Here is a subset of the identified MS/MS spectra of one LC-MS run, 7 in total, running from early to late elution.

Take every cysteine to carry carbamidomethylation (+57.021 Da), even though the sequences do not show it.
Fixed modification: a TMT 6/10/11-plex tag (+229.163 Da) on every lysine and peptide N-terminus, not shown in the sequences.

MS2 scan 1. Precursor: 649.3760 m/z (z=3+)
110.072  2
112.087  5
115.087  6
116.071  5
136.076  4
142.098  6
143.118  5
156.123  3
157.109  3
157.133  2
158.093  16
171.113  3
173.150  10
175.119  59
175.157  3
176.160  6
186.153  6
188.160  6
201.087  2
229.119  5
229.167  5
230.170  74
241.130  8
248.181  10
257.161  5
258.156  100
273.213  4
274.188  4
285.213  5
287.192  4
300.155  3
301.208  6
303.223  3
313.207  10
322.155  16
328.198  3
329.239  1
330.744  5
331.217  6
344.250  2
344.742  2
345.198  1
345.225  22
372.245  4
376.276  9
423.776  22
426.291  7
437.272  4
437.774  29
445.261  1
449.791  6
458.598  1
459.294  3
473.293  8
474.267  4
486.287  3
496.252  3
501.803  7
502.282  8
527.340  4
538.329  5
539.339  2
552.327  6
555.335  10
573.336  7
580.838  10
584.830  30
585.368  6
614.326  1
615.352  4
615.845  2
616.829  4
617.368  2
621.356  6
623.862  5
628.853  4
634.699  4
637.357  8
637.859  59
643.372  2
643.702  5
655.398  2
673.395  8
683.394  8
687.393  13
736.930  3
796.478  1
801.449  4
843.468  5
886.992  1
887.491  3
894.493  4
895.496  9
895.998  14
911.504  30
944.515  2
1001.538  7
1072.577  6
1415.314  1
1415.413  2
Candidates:
1) TKGEAGTGNVVEAVR | 99%
Theoretical neutral mass: 1945.0998 Da
Explained intensity: 43%
Fragment assignments:
mz,ion
112.087,imm R-NH3
157.109,y1-H2O
158.093,y1-NH3
175.119,y1
230.170,tag ion
257.161,y2-NH3
274.188,y2
300.155,internal VEA
303.223,a1
328.198,y3-NH3
331.217,b1
344.742,b2(2+)
345.225,y3
437.774,b4(2+)
473.293,b5(2+)
474.267,y4
501.803,b6(2+)
552.327,b7(2+)
573.336,y5
580.838,b8(2+)
628.853,b9-H2O(2+)
637.859,b9(2+)
643.372,parent-H2O(3+)
643.702,parent-NH3(3+)
687.393,b10(2+)
736.930,b11(2+)
801.449,b12(2+)
843.468,y8
944.515,y9
1001.538,y10
1072.577,y11

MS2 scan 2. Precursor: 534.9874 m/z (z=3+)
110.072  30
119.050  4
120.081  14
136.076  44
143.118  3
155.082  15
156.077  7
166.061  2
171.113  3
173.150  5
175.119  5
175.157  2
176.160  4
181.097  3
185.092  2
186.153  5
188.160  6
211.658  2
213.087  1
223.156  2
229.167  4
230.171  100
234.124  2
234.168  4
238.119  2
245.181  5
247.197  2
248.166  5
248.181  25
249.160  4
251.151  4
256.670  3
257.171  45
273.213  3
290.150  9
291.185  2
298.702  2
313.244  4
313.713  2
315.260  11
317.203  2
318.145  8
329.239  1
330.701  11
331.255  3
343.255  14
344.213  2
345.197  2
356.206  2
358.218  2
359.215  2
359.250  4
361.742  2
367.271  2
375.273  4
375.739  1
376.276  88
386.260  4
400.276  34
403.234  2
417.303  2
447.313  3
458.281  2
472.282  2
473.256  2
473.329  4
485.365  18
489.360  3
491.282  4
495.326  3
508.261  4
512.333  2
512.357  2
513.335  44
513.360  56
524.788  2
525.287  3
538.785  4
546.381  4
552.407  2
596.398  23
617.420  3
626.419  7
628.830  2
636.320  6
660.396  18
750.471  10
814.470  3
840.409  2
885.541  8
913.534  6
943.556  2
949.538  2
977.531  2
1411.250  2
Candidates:
1) IGIM(ox)PGYIHK | 99%
Theoretical neutral mass: 1601.9369 Da
Explained intensity: 71%
Fragment assignments:
mz,ion
110.072,imm H
136.076,imm Y
143.118,internal GI-CO
155.082,internal PG
171.113,internal GI
223.156,internal IH-CO
230.171,tag ion
251.151,internal IH
257.171,y2(2+)
313.713,y3(2+)
315.260,a1
318.145,internal PGY
343.255,b1
359.250,y1-NH3
376.276,y1
400.276,b2
472.282,y6(2+)
485.365,a3
495.326,y2-H2O
513.335,y2
513.360,b3
596.398,b4-CH4SO
626.419,y3
660.396,b4
750.471,b6-CH4SO
814.470,b6
913.534,b7-CH4SO
943.556,y6
949.538,a7
977.531,b7

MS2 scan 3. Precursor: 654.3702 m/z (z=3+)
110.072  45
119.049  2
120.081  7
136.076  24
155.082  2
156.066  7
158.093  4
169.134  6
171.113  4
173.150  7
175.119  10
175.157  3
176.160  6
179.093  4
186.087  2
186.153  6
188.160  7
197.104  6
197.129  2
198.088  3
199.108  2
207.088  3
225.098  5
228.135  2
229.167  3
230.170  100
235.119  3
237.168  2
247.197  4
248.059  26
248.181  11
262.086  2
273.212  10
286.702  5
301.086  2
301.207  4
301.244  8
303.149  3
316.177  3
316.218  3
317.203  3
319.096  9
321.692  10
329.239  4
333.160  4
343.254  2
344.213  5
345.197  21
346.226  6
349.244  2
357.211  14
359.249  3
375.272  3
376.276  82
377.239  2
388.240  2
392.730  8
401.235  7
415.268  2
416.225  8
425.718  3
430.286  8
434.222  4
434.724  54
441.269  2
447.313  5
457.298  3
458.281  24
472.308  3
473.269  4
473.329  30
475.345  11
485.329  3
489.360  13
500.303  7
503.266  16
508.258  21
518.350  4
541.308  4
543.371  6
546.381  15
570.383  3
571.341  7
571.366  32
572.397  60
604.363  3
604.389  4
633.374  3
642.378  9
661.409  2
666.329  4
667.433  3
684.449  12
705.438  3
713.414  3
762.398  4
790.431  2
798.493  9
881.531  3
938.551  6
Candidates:
1) DLILNM(ox)GYSHPVK | 99%
Theoretical neutral mass: 1960.0858 Da
Explained intensity: 47%
Fragment assignments:
mz,ion
110.072,imm H
136.076,imm Y
230.170,tag ion
286.702,y3(2+)
317.203,a1
345.197,b1
359.249,y1-NH3
376.276,y1
430.286,a2
458.281,b2
475.345,y2
543.371,a3
571.366,b3
572.397,y3
684.449,b4
798.493,b5
881.531,b6-CH4SO
938.551,b7-CH4SO

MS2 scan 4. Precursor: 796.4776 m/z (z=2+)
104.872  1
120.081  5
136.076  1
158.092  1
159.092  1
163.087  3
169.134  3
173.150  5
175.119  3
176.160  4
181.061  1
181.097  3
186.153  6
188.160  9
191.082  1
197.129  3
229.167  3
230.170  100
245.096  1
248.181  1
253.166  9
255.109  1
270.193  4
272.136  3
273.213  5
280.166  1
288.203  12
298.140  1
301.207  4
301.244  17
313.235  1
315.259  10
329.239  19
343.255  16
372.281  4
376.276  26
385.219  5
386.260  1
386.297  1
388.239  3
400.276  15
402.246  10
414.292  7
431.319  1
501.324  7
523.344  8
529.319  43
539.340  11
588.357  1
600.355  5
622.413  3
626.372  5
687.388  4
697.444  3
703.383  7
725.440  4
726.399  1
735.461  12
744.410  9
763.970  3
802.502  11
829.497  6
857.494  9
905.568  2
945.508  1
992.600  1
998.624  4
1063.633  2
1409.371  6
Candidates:
1) LADASGLPVYK | 99%
Theoretical neutral mass: 1590.9387 Da
Explained intensity: 54%
Fragment assignments:
mz,ion
136.076,imm Y
230.170,tag ion
315.259,a1
343.255,b1
376.276,y1
386.297,a2
414.292,b2
501.324,a3
529.319,b3
539.340,y2
600.355,b4
687.388,b5
726.399,b6-H2O
735.461,y4
744.410,b6
829.497,a7
857.494,b7
905.568,y6
992.600,y7
1063.633,y8

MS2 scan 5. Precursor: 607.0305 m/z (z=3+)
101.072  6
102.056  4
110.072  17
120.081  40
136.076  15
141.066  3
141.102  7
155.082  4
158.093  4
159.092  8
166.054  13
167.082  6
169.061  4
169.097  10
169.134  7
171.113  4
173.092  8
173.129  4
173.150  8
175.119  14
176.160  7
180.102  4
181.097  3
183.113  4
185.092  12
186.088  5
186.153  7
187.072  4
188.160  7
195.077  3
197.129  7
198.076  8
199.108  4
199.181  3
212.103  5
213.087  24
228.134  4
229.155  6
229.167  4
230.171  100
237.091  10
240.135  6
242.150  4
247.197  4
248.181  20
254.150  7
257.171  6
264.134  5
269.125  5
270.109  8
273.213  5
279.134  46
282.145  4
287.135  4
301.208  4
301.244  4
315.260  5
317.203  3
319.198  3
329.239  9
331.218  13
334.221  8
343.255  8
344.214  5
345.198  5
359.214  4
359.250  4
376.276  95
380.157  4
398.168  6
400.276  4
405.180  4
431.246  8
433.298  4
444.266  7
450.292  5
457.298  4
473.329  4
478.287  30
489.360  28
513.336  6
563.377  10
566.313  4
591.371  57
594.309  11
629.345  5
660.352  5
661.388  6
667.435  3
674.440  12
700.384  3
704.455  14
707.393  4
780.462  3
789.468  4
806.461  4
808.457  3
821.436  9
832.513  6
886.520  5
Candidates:
1) TFLLQTPDGQIK | 99%
Theoretical neutral mass: 1818.0657 Da
Explained intensity: 44%
Fragment assignments:
mz,ion
101.072,imm Q
120.081,imm F
230.171,tag ion
270.109,internal PDG
331.218,b1
359.250,y1-NH3
376.276,y1
398.168,internal PDGQ
450.292,a2
478.287,b2
489.360,y2
563.377,a3
591.371,b3
674.440,y4
704.455,b4
789.468,y5
832.513,b5
886.520,y6

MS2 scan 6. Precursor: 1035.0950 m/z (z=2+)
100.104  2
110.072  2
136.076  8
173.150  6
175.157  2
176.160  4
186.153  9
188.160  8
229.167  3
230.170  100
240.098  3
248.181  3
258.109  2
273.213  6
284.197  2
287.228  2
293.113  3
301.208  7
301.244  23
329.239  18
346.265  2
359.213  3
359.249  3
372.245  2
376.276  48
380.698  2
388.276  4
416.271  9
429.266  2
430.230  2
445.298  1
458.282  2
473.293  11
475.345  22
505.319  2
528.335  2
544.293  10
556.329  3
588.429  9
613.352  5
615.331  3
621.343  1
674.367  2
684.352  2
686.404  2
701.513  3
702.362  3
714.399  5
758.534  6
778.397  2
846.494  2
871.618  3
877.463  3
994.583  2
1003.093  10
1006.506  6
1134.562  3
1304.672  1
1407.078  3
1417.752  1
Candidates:
1) VSGM(ox)GTYEQLGLIVK | 99%
Theoretical neutral mass: 2068.1644 Da
Explained intensity: 75%
Fragment assignments:
mz,ion
136.076,imm Y
230.170,tag ion
240.098,internal EQ-H2O
258.109,internal EQ
284.197,internal LGL
293.113,internal YE
301.244,a1
329.239,b1
359.249,y1-NH3
376.276,y1
388.276,a2
416.271,b2
445.298,a3
473.293,b3
475.345,y2
556.329,b4-CH4SO
588.429,y3
613.352,b5-CH4SO
701.513,y4
714.399,b6-CH4SO
758.534,y5
778.397,b6
871.618,y6
877.463,b7-CH4SO
1003.093,parent-CH4SO(2+)
1006.506,b8-CH4SO
1134.562,b9-CH4SO
1304.672,b11-CH4SO
1417.752,b12-CH4SO

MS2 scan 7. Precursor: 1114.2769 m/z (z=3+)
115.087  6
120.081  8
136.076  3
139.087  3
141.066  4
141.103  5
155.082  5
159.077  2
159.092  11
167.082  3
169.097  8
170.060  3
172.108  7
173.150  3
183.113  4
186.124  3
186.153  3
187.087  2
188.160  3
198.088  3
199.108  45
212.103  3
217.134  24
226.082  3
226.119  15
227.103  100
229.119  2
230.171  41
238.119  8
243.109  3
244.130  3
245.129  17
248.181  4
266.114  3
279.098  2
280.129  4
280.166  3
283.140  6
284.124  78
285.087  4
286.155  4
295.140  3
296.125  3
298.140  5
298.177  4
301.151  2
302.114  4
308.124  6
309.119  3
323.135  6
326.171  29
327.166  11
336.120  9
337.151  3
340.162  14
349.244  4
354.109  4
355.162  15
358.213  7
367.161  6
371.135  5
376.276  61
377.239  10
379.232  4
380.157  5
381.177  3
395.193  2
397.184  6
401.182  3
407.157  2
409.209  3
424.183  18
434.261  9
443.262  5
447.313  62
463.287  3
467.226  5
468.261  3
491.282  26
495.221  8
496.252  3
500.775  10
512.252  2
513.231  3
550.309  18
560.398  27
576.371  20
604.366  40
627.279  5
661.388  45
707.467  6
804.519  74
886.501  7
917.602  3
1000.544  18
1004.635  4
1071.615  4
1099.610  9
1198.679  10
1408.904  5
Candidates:
1) FGGIGPQNVVPEGASAPEVWDSIPFLAK | 99%
Theoretical neutral mass: 3339.7909 Da
Explained intensity: 61%
Fragment assignments:
mz,ion
120.081,imm F
159.092,imm W
230.171,tag ion
266.114,internal PEG-H2O
280.129,internal APE-H2O
280.166,internal SIP-H2O
283.140,internal GPQ
284.124,internal PEG
298.140,internal APE
298.177,internal SIP
326.171,internal VPE
327.166,internal ASAP
340.162,internal PQN
349.244,a1
355.162,internal PEGA
358.213,internal IPF
376.276,y1
377.239,b1
397.184,internal GPQN
401.182,internal VWD
434.261,b2
447.313,y2
463.287,a3
491.282,b3
512.252,internal PEVW
513.231,internal PEGASA
560.398,y3
576.371,a4
604.366,b4
627.279,internal PEVWD
661.388,b5
707.467,y4
804.519,y5
886.501,b7
917.602,y6
1000.544,b8
1004.635,y7
1071.615,a9
1099.610,b9
1198.679,b10

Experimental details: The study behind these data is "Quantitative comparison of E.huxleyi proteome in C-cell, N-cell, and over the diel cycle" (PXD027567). Sample origin: Emiliania huxleyi. The digestion used trypsin. Mass spectrometer Q Exactive HF, fragmentation HCD.